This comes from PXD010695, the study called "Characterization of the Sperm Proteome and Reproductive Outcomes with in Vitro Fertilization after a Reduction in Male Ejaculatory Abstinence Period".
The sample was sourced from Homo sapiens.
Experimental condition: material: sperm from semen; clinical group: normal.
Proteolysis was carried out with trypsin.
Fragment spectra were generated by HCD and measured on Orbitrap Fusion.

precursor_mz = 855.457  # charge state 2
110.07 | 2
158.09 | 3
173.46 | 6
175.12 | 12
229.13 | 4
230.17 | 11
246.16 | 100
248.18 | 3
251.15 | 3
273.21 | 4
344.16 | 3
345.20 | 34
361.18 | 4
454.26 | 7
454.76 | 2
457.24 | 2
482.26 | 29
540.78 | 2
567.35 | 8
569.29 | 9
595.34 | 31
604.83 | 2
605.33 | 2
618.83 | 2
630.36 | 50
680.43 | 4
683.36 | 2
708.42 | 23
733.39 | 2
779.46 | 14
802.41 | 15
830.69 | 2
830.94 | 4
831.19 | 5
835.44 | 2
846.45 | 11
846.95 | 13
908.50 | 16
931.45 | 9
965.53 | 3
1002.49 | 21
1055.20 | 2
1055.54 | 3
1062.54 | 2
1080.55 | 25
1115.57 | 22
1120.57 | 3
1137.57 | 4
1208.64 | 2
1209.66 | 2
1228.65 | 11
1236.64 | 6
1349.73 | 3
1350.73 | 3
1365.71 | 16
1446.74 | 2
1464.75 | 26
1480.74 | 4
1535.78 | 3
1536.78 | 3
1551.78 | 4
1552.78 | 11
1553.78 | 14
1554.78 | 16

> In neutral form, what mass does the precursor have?
The neutral mass is 1708.899 Da, from (m/z − 1.00728) × 2.

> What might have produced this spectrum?
[+229.1629]-DHLLAEGDGVLDAR
Chance of being right: 99%

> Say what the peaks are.
y1: 175.12
y2: 246.16
y3: 361.18
y6: 630.36
y8: 802.41
y9: 931.45
y10: 1002.49
y11: 1115.57
y12: 1228.65
y13: 1365.71
y13^2+: 683.36
b1: 345.20
b2: 482.26
b3: 595.34
b4: 708.42
b5: 779.46
b6: 908.50
b7: 965.53
b8: 1080.55
b8^2+: 540.78
b9: 1137.57
b9^2+: 569.29
b10: 1236.64
b10^2+: 618.83
b11: 1349.73
b12: 1464.75
y1-NH3: 158.09
y2-NH3: 229.13
y3-NH3: 344.16
y4-NH3: 457.24
b8-H2O: 1062.54
b12-H2O: 1446.74
a2: 454.26
a3: 567.35
a4: 680.43
precursor-H2O^2+: 846.45
internal HL: 251.15
immonium H: 110.07
tag ion: 230.17
precursor-H2O^2+ isotope: 846.95
b11 isotope: 1350.73

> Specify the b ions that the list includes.
b1, b2, b3, b4, b5, b6, b7, b8, b9, b10, b11 and b12.

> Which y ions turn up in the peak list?
y1, y2, y3, y6, y8, y9, y10, y11, y12 and y13.